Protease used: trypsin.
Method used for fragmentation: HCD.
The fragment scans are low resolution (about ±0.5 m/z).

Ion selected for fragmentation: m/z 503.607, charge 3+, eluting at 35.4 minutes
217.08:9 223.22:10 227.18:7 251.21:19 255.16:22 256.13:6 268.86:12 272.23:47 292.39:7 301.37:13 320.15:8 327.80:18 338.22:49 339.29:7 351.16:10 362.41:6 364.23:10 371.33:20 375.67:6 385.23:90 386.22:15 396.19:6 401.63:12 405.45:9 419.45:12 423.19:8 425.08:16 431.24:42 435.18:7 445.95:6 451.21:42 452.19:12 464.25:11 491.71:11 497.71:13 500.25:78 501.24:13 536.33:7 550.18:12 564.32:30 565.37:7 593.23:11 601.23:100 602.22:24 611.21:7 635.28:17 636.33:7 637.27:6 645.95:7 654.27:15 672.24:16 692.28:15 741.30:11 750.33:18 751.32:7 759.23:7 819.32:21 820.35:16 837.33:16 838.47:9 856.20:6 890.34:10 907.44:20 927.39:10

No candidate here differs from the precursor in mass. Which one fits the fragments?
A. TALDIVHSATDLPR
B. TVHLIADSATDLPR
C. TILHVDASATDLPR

B.

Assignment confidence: 99%
Matched peaks: y2 at 272.23; y3 at 385.23; y4 at 500.25; y5 at 601.23; y5 2+ at 301.37; y6 at 672.24; y7 at 759.23; b3 at 338.22; b4 at 451.21; b5 at 564.32; b6 at 635.28; b7 at 750.33; b7 2+ at 375.67; b8 at 837.33; b8 2+ at 419.45; y2-NH3 at 255.16; y6-H2O at 654.27; y12-H2O 2+ at 645.95; b3-H2O at 320.15; a4 at 423.19; a5 at 536.33; precursor-H2O 3+ at 497.71; y3 isotope at 386.22; b4 isotope at 452.19; y4 isotope at 501.24; b5 isotope at 565.37; y5 isotope at 602.22; b6 isotope at 636.33; b7 isotope at 751.32; b8 isotope at 838.47